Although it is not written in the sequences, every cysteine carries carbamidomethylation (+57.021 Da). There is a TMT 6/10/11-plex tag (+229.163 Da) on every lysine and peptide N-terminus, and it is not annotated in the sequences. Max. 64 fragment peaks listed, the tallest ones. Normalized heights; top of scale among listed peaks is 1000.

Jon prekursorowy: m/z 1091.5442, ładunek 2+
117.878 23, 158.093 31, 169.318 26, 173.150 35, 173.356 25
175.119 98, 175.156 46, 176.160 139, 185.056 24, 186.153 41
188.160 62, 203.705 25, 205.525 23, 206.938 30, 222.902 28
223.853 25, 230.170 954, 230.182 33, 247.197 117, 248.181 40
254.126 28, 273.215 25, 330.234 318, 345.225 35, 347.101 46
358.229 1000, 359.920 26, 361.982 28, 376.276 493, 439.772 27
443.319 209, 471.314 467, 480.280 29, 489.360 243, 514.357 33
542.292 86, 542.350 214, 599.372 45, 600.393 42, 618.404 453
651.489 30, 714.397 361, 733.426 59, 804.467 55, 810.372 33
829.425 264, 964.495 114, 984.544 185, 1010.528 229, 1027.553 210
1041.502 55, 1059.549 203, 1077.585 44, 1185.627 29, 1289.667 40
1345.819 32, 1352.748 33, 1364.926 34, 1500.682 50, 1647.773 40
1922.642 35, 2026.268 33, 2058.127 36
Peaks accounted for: y1 = 376.276; y2 = 489.360; y3 = 618.404; y4 = 733.426; y5 = 804.467; y6 = 964.495; y7 = 1077.585; b1 = 358.229; b2 = 471.314; b3 = 542.350; b4 = 599.372; b5 = 714.397; b6 = 829.425; y3-H2O = 600.393; y9-CH4SO = 1289.667; y13-CH4SO = 1647.773; b8-CH4SO = 1041.502; b12-CH4SO = 1500.682; a1 = 330.234; a2 = 443.319; a3 = 514.357; prec-CH4SO++ = 1059.549; internal CAD = 347.101; cleaved tag = 230.170
ID: QIAGDDM[+15.9949]EICADELK
Probability correct: 99%
Next best: none close
Elemental formula: C85[13C]8H154N20[15N]2O33S2
Mass error: +1.8 ppm
Intensity explained: 74%
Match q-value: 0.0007
Protein's organism: Mus musculus
Neutral mass: 2181.074 Da
Residues the ladder does not order: M7-E8

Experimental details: Sample origin: Mus musculus. Experimental condition: strain: C57BL/6 background; material: tibialis anterior muscle; health: mixed: healthy and Duchenne muscular dystrophy models; time: 80 weeks of age; multiplexed genotypes: wild type, mdx, mdx52 (3 mice each); fraction: IEF fraction 07. Enzyme: trypsin. The instrument was Q Exactive, and the fragmentation method was HCD.